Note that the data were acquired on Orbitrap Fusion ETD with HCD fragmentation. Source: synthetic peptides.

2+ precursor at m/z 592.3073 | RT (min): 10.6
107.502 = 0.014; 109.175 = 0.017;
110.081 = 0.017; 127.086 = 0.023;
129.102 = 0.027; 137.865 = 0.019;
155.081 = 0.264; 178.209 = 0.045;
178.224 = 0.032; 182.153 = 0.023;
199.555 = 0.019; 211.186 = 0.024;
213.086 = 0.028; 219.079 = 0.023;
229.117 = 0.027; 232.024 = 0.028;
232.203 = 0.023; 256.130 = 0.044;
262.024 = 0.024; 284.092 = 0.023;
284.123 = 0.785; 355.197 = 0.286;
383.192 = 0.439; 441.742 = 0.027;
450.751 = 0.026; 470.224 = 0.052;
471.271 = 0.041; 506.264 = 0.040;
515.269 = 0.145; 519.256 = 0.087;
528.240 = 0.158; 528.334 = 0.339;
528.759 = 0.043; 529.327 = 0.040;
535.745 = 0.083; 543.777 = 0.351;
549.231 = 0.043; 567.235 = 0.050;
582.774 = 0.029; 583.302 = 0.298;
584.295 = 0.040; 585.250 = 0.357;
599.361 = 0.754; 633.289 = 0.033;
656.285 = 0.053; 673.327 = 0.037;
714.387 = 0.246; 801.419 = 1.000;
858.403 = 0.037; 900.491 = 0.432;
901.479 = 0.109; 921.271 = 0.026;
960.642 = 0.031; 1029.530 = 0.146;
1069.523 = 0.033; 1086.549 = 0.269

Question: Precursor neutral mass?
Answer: Take the m/z, subtract 1.00728, multiply what remains by 2, and you get 1182.600 Da.

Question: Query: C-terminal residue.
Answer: It is lysine (K).

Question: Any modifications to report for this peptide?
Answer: No, none.

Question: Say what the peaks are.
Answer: 599.361 y5, 714.387 y6, 801.419 y7, 900.491 y8, 450.751 y8++, 1029.530 y9, 515.269 y9++, 1086.549 y10, 543.777 y10++, 155.081 b2, 284.123 b3, 383.192 b4, 470.224 b5, 585.250 b6, 656.285 b7, 519.256 b10++, 129.102 y1-H2O, 441.742 y8-H2O++, 506.264 y9-H2O++, 1069.523 y10-NH3, 567.235 b6-H2O, 127.086 a2, 256.130 a3, 355.197 a4, 583.302 prec-H2O++, 229.117 int EV, 901.479 y8 isotope

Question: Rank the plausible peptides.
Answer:
* PGEVSDAPQRK [99%]